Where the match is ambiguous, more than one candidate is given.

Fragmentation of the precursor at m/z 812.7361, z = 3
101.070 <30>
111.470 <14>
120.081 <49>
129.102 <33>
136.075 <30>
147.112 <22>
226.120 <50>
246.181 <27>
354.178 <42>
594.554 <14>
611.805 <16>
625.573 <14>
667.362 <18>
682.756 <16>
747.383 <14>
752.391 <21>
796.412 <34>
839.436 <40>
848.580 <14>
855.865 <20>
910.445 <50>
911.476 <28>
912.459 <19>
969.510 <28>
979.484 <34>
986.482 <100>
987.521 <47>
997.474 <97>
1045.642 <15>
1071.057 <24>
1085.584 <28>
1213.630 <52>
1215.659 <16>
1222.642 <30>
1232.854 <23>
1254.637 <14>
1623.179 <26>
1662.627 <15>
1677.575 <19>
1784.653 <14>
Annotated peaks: 101.070 is imm(Q) | 120.081 is imm(F) | 129.102 is y1-H2O | 136.075 is imm(Y) | 147.112 is y1 | 226.120 is int. PQ | 246.181 is y2 | 354.178 is int. PQQ | 611.805 is b10(2+) | 667.362 is b5 | 752.391 is y6 | 796.412 is b6 | 839.436 is y7 | 910.445 is b7 | 979.484 is b8-H2O | 986.482 is y8 | 997.474 is b8 | 1213.630 is y10
Ranking:
- IRAYYENSPQQVFSTEFEVK picked at isotope +1 90%
Modifications: none
Chemical formula: C111H163N27O35
Matched intensity: 62%
Source protein: Complement C3 (C3, P01024)
Protein positions: 206-225
Species: Homo sapiens
Observed mass: 2435.186 Da (M+1 peak)
Residues whose order the peaks leave open: I1-Y5, P9-Q10, Q11-V12, T15-E18

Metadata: Sample organism: Homo sapiens. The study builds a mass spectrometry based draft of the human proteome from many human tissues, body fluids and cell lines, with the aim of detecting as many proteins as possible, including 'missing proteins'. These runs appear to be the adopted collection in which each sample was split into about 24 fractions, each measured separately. Digestion was done with trypsin. The fragments were produced by HCD.